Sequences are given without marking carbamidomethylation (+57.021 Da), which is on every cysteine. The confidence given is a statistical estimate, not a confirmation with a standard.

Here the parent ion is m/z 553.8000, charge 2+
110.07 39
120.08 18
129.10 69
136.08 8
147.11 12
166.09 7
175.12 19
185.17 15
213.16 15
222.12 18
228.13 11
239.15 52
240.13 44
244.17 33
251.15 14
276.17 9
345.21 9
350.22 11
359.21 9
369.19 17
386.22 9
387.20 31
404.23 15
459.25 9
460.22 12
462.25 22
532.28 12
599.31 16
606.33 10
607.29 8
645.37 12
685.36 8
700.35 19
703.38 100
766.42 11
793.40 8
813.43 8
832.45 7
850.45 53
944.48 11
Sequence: QKFPFNTPK
Probability: 0.90
Modifications: none | Elemental formula: C53H79N13O13 | Precursor error: -5.9 ppm | Explained intensity: 60% | Protein: Asparagine synthetase [glutamine-hydrolyzing] (ASNS, P08243) | Residues: 503-511 | Species: Homo sapiens | Neutral mass: 1105.585 Da | Order not shown by the fragments: Q1-K2
Fragment ions: 703.38 is y6 | 129.10 is y1-H2O | 850.45 is y7 | 239.15 is b2-H2O | 240.13 is b2-NH3 | 244.17 is y2 | 387.20 is b3-NH3 | 120.08 is imm. F | 404.23 is b3 | 460.22 is internal-PFNT | 147.11 is y1 | 606.33 is y5 | 345.21 is y3 | 386.22 is b3-H2O | 459.25 is y4 | 685.36 is y6-H2O

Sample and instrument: The biological material was derived from Homo sapiens. For these spectra the fragmentation method was HCD.